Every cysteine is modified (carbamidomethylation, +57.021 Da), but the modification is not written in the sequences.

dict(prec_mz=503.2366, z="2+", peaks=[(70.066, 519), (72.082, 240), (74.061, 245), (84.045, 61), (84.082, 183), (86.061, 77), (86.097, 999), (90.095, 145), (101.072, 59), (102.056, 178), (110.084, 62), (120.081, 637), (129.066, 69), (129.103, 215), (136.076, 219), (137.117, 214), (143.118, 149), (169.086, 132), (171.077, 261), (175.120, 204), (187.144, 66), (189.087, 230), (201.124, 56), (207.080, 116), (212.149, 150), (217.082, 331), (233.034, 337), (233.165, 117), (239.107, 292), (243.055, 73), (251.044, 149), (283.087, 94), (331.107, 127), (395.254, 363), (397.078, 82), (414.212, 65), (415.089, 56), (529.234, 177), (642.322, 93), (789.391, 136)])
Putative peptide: TDFIDSDGK[+8.0142]
Probability: 0.85
Also possible: none found
Calculated mass: 1004.4542 Da
Bonds covered: 5 of 8
Observed mass: 1004.459 Da
Order taken from the database: T1-D2, S6-D7, G8-K9
Ion assignments:
- 212.149: y2
- 414.212: y4
- 529.234: y5
- 642.322: y6
- 789.391: y7
- 217.082: b2
- 137.117: y1-18
- 74.061: a1
- 189.087: a2
- 86.097: immonium L/I
- 120.081: immonium F

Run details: For digestion, trypsin was used. Measurements were performed with Q Exactive Plus as the instrument. These are deconvoluted peaks, so an ion of higher charge, the precursor included, can appear at its 1+ m/z.